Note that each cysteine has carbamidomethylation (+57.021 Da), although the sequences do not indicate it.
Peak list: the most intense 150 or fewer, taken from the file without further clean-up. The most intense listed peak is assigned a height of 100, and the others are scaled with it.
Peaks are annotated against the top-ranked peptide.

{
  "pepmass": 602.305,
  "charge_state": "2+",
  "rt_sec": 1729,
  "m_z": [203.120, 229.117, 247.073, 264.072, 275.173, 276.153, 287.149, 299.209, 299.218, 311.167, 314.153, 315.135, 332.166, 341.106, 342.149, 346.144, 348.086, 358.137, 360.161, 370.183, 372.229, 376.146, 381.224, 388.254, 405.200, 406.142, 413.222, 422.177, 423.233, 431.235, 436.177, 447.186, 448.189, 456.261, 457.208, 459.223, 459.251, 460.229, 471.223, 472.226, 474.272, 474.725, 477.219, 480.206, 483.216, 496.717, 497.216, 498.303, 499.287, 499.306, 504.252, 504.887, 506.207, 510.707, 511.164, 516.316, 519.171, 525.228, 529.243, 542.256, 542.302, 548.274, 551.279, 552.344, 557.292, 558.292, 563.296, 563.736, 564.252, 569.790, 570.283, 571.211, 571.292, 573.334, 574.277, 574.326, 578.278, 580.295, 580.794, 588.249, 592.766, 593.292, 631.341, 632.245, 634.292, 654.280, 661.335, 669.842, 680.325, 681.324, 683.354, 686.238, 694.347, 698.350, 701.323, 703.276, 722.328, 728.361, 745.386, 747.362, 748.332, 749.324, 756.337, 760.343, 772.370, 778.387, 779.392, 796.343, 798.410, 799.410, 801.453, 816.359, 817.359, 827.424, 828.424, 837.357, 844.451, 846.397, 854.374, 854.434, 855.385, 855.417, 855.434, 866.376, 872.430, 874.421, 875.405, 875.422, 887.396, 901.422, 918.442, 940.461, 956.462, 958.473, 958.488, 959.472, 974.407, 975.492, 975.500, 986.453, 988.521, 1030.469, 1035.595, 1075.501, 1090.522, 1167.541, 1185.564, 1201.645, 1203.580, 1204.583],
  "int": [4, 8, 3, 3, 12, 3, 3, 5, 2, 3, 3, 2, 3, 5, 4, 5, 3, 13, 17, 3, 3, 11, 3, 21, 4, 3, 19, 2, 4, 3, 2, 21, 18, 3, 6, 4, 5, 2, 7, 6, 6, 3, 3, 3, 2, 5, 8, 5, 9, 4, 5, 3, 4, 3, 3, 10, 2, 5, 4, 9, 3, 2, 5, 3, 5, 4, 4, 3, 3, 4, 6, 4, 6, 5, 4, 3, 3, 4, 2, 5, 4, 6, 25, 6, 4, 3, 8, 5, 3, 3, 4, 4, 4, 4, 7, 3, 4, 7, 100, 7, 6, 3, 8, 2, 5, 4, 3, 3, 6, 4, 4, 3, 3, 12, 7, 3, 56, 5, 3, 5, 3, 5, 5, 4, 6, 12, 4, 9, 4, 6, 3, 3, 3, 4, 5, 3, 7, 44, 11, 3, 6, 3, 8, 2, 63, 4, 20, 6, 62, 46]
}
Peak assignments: y3 +AGK (275.173) | y4 +L (388.254) | y5 +Q (516.316) | y6 +D (631.341) | y7 +N (745.386) | y8 +V (844.451) | y9 +M (975.492) | y10 +D (1090.522) | b2 +ID (229.117) | b3 +M (360.161) | b4 +V (459.223) | b7 +NDQ (816.359) | y5-NH3 (499.287) | y7-NH3 (728.361) | y8-NH3 (827.424) | y9-NH3 (958.473) | b3-H2O (342.149) | a3 (332.166) | a4 (431.235) | p-H2O++ (593.292) | internal DM (247.073) | internal DMV (346.144) | internal NDQ (358.137) | internal NDQL (471.223) | b7 isotope (817.359) | y8-NH3 isotope (828.424) | y9-NH3 isotope (959.472)
Match: IDMVNDQLAGK
Match confidence: secure
Modified residues: none
Chemical formula: C50H86N14O18S
Theoretical neutral mass: 1202.5965 Da
Share of listed intensity explained: 40%
Protein: Outer membrane protein assembly factor BamD (bamD, Q9A6U9)
Organism: Caulobacter vibrioides
Neutral mass: 1202.595 Da
Order taken from the database: A9-K11

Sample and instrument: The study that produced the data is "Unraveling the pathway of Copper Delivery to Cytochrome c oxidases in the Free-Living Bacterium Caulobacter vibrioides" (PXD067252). Taxon: Caulobacter vibrioides NA1000. The sample: strain: NA1000; material: whole cells. Proteolysis was carried out with trypsin. Acquisition instrument: timsTOF Pro.